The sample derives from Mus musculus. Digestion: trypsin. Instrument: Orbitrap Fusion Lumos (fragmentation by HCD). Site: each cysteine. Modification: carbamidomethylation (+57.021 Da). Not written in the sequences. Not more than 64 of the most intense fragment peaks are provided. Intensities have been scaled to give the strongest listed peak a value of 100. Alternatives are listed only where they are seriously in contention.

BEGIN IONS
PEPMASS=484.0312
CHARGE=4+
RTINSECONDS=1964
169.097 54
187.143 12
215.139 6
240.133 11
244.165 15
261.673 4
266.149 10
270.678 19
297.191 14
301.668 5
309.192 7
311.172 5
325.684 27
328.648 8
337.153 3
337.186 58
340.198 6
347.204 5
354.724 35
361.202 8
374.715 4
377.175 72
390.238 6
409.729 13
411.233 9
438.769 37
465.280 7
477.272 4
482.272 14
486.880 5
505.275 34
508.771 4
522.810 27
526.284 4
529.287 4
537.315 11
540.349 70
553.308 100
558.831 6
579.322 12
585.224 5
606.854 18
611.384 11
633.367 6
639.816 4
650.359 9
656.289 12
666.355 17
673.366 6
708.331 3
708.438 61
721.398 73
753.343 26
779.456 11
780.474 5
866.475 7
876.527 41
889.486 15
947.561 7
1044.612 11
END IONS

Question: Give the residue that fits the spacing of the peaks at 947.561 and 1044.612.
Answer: The two peaks differ by 97.051; this matches proline (P), residue mass 97.053.

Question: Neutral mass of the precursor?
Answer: 1932.096 Da, from (m/z − 1.00728) × 4.

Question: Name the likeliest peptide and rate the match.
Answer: {"K[GG]PAAAPAPAPAPAPAPAKPK": "firm"}

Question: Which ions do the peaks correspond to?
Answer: b5 = 553.308; b7 = 721.398; y5 = 540.349; y7 = 708.438; internal APAP = 337.186; internal PA = 169.097; y9 = 876.527; y9^2 = 438.769; y7^2 = 354.724; internal PAPAPA = 505.275; b6^2 = 325.684; y11^2 = 522.810; y5^2 = 270.678; y13^2 = 606.854; b9 = 889.486; y2 = 244.165; b4 = 482.272; internal PAK = 297.191; b8^2 = 409.729; internal PAA = 240.133; y11 = 1044.612; y6 = 611.384; internal PAP = 266.149; b3 = 411.233; b6 = 650.359; b7^2 = 361.202; internal PAPAK = 465.280; y10 = 947.561; y8^2 = 390.238; b2 = 340.198; internal PAAA = 311.172; b11^2 = 529.287

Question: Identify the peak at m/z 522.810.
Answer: The ion y11^2 gives the peak at m/z 522.810; it corresponds to the last 11 residues (PAPAPAPAKPK), charge 2+.

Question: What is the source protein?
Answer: Myosin light chain 1/3, skeletal muscle isoform (Myl1, P05977), residues 9 to 28.

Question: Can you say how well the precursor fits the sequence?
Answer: Calculation gives m/z 484.0309, hence an error of +0.6 ppm.

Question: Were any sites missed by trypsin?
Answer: No missed sites.